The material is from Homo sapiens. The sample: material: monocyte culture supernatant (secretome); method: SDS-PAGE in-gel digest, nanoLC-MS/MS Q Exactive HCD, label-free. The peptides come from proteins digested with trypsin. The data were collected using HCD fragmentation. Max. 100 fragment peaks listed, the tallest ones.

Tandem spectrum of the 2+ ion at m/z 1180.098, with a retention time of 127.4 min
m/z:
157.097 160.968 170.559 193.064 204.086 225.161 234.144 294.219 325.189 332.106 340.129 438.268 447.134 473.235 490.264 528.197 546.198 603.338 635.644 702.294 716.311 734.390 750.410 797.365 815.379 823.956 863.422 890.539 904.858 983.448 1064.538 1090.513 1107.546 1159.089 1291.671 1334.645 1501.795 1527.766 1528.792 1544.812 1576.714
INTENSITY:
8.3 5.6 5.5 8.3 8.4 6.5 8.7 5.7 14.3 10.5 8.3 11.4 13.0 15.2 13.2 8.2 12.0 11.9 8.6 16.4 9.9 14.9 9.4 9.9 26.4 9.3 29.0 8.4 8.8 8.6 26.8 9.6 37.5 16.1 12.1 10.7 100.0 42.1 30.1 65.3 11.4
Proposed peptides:
#1 GVVDSEDLPLNISR(cit)EMLQQSK	probable, 90%
Calculated monoisotopic mass: 2358.1737 Da; Share of listed intensity explained: 51%; Bonds covered: 9 of 20
Peak annotations:
y2 +SK	234.14
y4 +QQ	490.26
y5 +L	603.34
y6 +M	734.39
y7 +E	863.42
y9 +SR(cit)	1107.55
y13	1544.81
b2 +GV	157.10
b7	702.29
b8 +L	815.38
y4-NH3	473.24
y9-NH3	1090.51
y13-NH3	1527.77
b8-H2O	797.37
int(PLN)	325.19
int(DSE)	332.11
int(LPLN)	438.27
int(DSED)	447.13